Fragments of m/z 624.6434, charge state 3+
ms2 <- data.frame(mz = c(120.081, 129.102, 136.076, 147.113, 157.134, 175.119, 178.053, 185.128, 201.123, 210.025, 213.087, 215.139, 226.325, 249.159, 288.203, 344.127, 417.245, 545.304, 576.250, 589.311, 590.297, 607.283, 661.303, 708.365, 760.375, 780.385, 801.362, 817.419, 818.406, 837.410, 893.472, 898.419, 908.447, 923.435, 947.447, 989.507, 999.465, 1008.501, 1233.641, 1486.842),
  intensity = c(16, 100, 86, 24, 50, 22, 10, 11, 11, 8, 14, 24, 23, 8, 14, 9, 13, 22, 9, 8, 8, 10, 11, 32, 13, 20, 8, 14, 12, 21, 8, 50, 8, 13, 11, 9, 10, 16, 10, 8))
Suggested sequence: QLVHELDEAEYQEIR
How sure: 0.99
PTMs: none | Calculated mass: 1870.9061 Da | Error: +1.2 ppm | Share of listed intensity explained: 35% | Bond coverage: 7 of 14 | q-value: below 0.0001 | Observed mass: 1870.908 Da | Residues the ladder does not order: Q1-E8
Annotation: 136.076 (imm(Y)), 708.365 (y5), 545.304 (y4), 175.119 (y1), 837.410 (y6), 817.419 (b7-H2O), 288.203 (y2), 417.245 (y3), 818.406 (b7-NH3), 947.447 (b8-NH3), 908.447 (y7), 590.297 (b5-NH3), 589.311 (b5-H2O)

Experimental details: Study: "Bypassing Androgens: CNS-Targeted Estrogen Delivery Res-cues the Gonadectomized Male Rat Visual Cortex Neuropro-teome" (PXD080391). The specimen is from Rattus norvegicus. Sample details: strain: Brown Norway; material: visual cortex. Peptides were generated by digestion with trypsin. The instrument in this experiment was Orbitrap Exploris 480.